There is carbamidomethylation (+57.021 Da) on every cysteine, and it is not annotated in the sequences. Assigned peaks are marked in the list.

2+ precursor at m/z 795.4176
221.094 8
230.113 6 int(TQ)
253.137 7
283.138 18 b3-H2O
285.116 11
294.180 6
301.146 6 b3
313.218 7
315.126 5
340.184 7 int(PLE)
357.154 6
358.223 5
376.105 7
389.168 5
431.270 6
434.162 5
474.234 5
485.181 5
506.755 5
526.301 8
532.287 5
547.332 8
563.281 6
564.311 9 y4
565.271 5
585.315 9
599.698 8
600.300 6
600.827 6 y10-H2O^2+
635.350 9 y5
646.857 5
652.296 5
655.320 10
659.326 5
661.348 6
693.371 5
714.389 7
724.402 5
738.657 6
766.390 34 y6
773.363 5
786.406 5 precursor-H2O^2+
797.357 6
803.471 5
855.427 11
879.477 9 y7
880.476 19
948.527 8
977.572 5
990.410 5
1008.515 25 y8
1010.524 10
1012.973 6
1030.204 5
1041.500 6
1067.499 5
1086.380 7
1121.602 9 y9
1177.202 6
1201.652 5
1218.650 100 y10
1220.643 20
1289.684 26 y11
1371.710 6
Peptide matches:
1. ATQAPLELMAEFLR: 0.99
Modifications: none; Molecular formula: C71H116N18O21S; Bonds covered: 8 of 13; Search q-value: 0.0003; Source protein: Glutamate rich 2 (Erich2, E9Q1A6); Measured neutral mass: 1588.821 Da; Residues whose order the peaks leave open: A1-Q3, E11-R14

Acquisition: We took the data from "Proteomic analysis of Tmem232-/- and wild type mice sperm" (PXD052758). The biological source of the sample is Mus musculus. Sample conditions: material: sperm from caudal epididymis; time: 8 weeks old; multiplexed genotypes: Tmem232 knockout and wild type. Digestion of the proteins employed trypsin. The spectra were recorded on timsTOF Pro. Where isotope peaks gave a fragment's charge, it was converted to its singly charged m/z.